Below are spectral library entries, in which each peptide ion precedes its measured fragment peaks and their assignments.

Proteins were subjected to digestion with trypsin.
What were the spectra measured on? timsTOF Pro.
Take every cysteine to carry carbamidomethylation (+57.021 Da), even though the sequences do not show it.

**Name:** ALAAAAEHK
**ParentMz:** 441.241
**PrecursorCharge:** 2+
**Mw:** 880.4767
# m/z	RA	annotation
214.1177	4	int. AAA
249.5651	5
267.1046	8	int. EH
272.1204	5	int. AAE
280.1119	5
284.1678	22	y2
285.1481	4
299.2029	5
338.1446	12	int. AEH
341.7101	4
343.1594	6	int. AAAE
359.2383	5
367.1360	5
377.1869	9
381.1790	5
381.1902	6
386.1958	5
391.1678	4
407.1947	5
410.7141	7
413.2112	21	y3
414.1935	9
432.1964	7
452.2176	19
478.1478	5
480.2010	7
480.2149	10
484.2453	12	y4
507.2317	4
526.2719	4
551.2493	20
553.2570	5
555.2806	49	y5
556.8384	4
608.2986	5
608.3184	4
626.3181	57	y6
679.3469	9	y7-H2O
697.3552	100	y7
764.0737	5
Est. probability: 99%